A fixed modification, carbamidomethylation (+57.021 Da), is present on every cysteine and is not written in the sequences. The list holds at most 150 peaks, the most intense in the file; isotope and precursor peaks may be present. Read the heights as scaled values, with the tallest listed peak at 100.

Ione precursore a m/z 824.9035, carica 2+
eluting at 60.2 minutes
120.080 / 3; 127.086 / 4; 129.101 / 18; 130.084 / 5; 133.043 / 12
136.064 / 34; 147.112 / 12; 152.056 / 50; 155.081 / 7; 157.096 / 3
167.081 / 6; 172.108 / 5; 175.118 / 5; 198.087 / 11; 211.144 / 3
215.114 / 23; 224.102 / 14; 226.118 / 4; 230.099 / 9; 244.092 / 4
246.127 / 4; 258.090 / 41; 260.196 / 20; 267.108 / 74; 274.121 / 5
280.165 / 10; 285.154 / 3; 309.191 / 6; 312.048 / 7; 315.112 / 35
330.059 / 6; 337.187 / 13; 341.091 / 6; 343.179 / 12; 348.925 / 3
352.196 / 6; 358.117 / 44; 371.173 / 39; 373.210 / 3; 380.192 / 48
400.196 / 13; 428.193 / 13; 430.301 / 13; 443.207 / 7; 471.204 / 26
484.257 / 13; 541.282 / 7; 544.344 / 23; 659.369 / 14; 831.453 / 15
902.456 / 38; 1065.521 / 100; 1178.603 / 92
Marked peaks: 147.11 is y1 +K | 260.20 is y2 +I | 430.30 is y4 +GI | 544.34 is y5 +N | 659.37 is y6 +D | 902.46 is y8 +NE | 1065.52 is y9 +Y | 1178.60 is y10 +I | 198.09 is b2 +[Carbamyl]-GP | 358.12 is b3 +C | 471.20 is b4 +I | 129.10 is y1-H2O | 130.08 is y1-NH3 | 443.21 is a4 | 244.09 is NE internal | 246.13 is CI-CO internal | 258.09 is PC internal | 274.12 is CI internal | 285.15 is NGI internal | 371.17 is PCI internal | 484.26 is PCII internal | 133.04 is immonium C(cam)
Best match: [Carbamyl]-GPCIIYNEDNGIIK
Conf.: 0.80
Other contenders: something unlisted (prob. 0.20)
Measured neutral mass: 1647.792 Da

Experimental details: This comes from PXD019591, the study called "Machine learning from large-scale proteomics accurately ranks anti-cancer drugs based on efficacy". Sample source (organism): Homo sapiens. Sample conditions: material: cancer cell line. The proteins had been digested by trypsin. Spectra from Q Exactive Plus.